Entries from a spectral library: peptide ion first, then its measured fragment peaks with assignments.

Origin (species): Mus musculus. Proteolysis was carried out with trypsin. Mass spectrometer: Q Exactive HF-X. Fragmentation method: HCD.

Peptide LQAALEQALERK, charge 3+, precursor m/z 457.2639
120.08: 100; 129.10: 74 <y1-H2O>; 325.21: 73; 115.09: 72; 157.13: 63
147.11: 63 <y1>; 592.29: 62; 143.08: 56; 616.37: 54 <y5>; 186.12: 52
130.09: 46 <y1-NH3>; 507.82: 46; 214.09: 43; 1014.63: 39; 614.37: 38
901.54: 33; 788.46: 29; 533.83: 29; 136.08: 28; 620.34: 28 <y11-NH3++>
570.28: 28; 564.82: 28 <y10++>; 302.81: 26; 131.12: 25; 533.33: 25
186.09: 24; 451.28: 24; 744.44: 23 <y6>; 214.12: 22; 257.13: 22
755.44: 21; 244.17: 21; 528.25: 21; 483.30: 20; 425.26: 20
557.35: 20; 424.75: 19; 185.13: 19; 260.20: 19; 185.17: 17
110.07: 17; 765.41: 17; 173.13: 16; 242.15: 16 <b2>; 597.31: 16
545.34: 15 <y4>; 455.31: 15; 873.48: 15 <y7>; 493.79: 14 <y8++>; 649.89: 14
416.29: 14; 175.12: 13; 432.25: 13 <y3>; 774.35: 13; 968.57: 12
211.14: 12; 240.13: 12; 527.75: 12; 225.12: 12 <b2-NH3>; 398.57: 11
370.22: 11; 868.53: 11; 710.35: 11; 619.85: 11 <y11-H2O++>
Assignment confidence: very high